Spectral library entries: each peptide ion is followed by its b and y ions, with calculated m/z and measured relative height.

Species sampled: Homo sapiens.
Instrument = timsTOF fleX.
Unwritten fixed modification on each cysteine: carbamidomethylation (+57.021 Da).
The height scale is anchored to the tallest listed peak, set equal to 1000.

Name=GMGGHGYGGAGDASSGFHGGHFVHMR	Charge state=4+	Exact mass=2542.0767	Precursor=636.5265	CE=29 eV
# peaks
306.159|390 (y2)
423.172|177 (b10++)
440.171|187 (b5)
443.218|374 (y3)
497.193|369 (b6)
509.196|481 (b12++)
539.262|396 (y9++)
542.287|155 (y4)
544.714|300 (b13++)
588.230|502 (b14++)
612.796|369 (y10++)
641.307|353 (y11++)
660.256|283 (b7)
660.257|193 (b16++)
684.823|1000 (y12++)
689.355|59 (y5)
717.277|348 (b8)
728.339|449 (y13++)
763.857|230 (y14++)
774.299|208 (b9)
821.371|166 (y15++)
845.336|128 (b10)
849.881|604 (y16++)
902.357|241 (b11)
927.872|342 (b21++)
940.457|123 (y8)
1017.384|219 (b12)
1088.421|134 (b13)
1119.470|278 (b24++)
$$$$

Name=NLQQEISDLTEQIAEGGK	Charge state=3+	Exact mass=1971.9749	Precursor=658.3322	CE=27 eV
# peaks
204.134|516 (y2)
261.156|415 (y3)
356.193|333 (b3)
390.198|509 (y4)
461.235|1000 (y5)
466.738|447 (y9++)
484.251|346 (b4)
523.280|736 (y10++)
574.320|434 (y6)
580.793|535 (y11++)
613.294|358 (b5)
624.309|302 (y12++)
702.378|616 (y7)
726.378|421 (b6)
813.410|63 (b7)
831.421|679 (y8)
928.437|453 (b8)
932.468|710 (y9)
1041.521|478 (b9)
1142.569|245 (b10)
1160.579|264 (y11)
1247.611|264 (y12)
1271.611|384 (b11)
$$$$

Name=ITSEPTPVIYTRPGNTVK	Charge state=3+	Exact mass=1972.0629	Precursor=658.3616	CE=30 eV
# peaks
431.214|250 (b4)
461.272|143 (y4)
528.266|322 (b5)
615.346|236 (y6)
672.885|421 (y12++)
723.409|479 (y13++)
771.447|271 (y7)
771.936|1000 (y14++)
836.457|479 (y15++)
879.973|300 (y16++)
930.497|307 (y17++)
938.519|171 (b9)
1035.558|293 (y9)
1148.642|143 (y10)
1344.763|164 (y12)
$$$$

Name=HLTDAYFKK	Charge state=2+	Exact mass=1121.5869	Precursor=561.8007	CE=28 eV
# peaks
251.150|184 (b2)
422.276|553 (y3)
467.225|447 (b4)
538.262|79 (b5)
585.340|193 (y4)
656.377|438 (y5)
701.325|386 (b6)
771.404|412 (y6)
848.394|737 (b7)
872.451|1000 (y7)
976.489|386 (b8)
985.535|377 (y8)
$$$$

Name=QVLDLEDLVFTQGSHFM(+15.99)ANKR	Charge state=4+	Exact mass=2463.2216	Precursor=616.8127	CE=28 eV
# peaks
503.748|857 (y8++)
532.259|896 (y9++)
569.329|428 (b5)
596.288|705 (y10++)
646.812|181 (y11++)
720.346|1000 (y12++)
769.880|409 (y13++)
782.398|438 (y6)
813.399|171 (b7)
883.936|572 (y15++)
919.457|476 (y7)
926.483|305 (b8)
1025.551|381 (b9)
1062.513|352 (y18++)
1063.510|533 (y9)
1682.838|86 (b15)
$$$$

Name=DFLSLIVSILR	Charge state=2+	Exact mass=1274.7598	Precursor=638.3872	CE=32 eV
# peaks
263.103|456 (b2)
376.187|719 (b3)
463.219|430 (b4)
488.319|211 (y4)
587.388|360 (y5)
700.472|1000 (y6)
813.556|290 (y7)
900.588|88 (y8)
1013.672|421 (y9)
$$$$

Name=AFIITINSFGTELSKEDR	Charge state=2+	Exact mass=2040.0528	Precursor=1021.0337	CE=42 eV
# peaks
546.329|938 (b5)
634.315|708 (y5)
659.413|615 (b6)
747.400|446 (y6)
876.442|646 (y7)
1007.556|646 (b9)
1034.511|277 (y9)
1181.580|785 (y10)
1268.612|354 (y11)
1382.655|1000 (y12)
1596.786|338 (y14)
$$$$

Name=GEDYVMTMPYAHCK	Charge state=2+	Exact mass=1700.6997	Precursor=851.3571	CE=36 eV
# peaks
465.162|426 (b4)
564.230|703 (b5)
695.271|218 (b6)
775.356|505 (y6)
796.318|1000 (b7)
906.396|426 (y7)
927.359|89 (b8)
1007.444|495 (y8)
1138.484|396 (y9)
$$$$

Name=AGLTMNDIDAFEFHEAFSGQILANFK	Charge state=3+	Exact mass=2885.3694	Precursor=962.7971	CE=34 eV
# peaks
343.198|594 (b4)
474.238|443 (b5)
479.261|453 (y4)
489.274|236 (y9++)
592.345|85 (y5)
703.308|557 (b7)
705.429|906 (y6)
804.912|566 (y14++)
816.392|623 (b8)
869.433|1000 (y15++)
890.509|208 (y8)
942.968|953 (y16++)
977.541|472 (y9)
1002.456|377 (b10)
1092.542|547 (y19++)
1150.055|377 (y20++)
1204.565|538 (b22++)
1207.077|594 (y21++)
1272.597|538 (y22++)
1323.121|472 (y23++)
1370.639|302 (b25++)
$$$$

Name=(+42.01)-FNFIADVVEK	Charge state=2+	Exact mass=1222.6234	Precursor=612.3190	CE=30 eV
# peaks
276.155|208 (y2)
304.129|330 (b2)
451.198|330 (b3)
474.292|377 (y4)
564.282|406 (b4)
589.319|453 (y5)
635.319|198 (b5)
660.356|1000 (y6)
750.346|717 (b6)
773.440|623 (y7)
849.414|396 (b7)
920.509|490 (y8)
$$$$

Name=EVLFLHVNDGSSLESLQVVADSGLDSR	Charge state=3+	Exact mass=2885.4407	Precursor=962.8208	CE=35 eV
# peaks
342.202|508 (b3)
377.178|516 (y3)
489.271|548 (b4)
490.262|500 (y4)
547.283|437 (y5)
573.791|95 (y11++)
630.333|373 (y12++)
634.315|476 (y6)
739.414|198 (b6)
749.342|595 (y7)
770.886|619 (b14++)
814.402|659 (b15++)
820.380|428 (y8)
870.944|532 (b16++)
919.448|778 (y9)
934.973|841 (b17++)
984.507|580 (b18++)
1018.516|325 (y10)
1034.042|746 (b19++)
1069.560|1000 (b20++)
1124.573|79 (b10)
1127.073|587 (b21++)
1146.575|381 (y11)
1170.589|428 (b22++)
1199.596|294 (y23++)
1255.642|294 (b24++)
1298.638|175 (b12)
1346.691|262 (y13)
1356.672|214 (b26++)
1411.722|71 (b13)
1627.796|103 (b15)
$$$$

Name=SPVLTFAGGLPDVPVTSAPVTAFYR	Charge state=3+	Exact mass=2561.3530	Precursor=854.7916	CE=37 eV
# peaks
284.160|857 (b3)
427.232|628 (y7++)
498.292|350 (b5)
654.851|264 (y12++)
657.336|364 (y5)
716.398|64 (b7)
756.404|279 (y6)
810.425|543 (y15++)
830.441|400 (b9)
853.457|1000 (y7)
924.494|64 (y8)
943.525|293 (b10)
1011.526|322 (y9)
1112.573|264 (y10)
1155.604|171 (b12)
1254.673|450 (b13)
1308.695|264 (y12)
$$$$

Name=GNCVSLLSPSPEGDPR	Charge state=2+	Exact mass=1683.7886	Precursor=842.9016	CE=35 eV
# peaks
272.172|670 (y2)
332.102|540 (b3)
431.171|490 (b4)
444.220|210 (y4)
518.203|130 (b5)
631.287|400 (b6)
670.315|430 (y6)
744.371|630 (b7)
831.403|850 (b8)
854.400|1000 (y8)
928.456|570 (b9)
941.432|440 (y9)
1015.488|110 (b10)
1054.516|520 (y10)
1167.600|220 (y11)
1254.632|330 (y12)
1413.631|450 (b14)
$$$$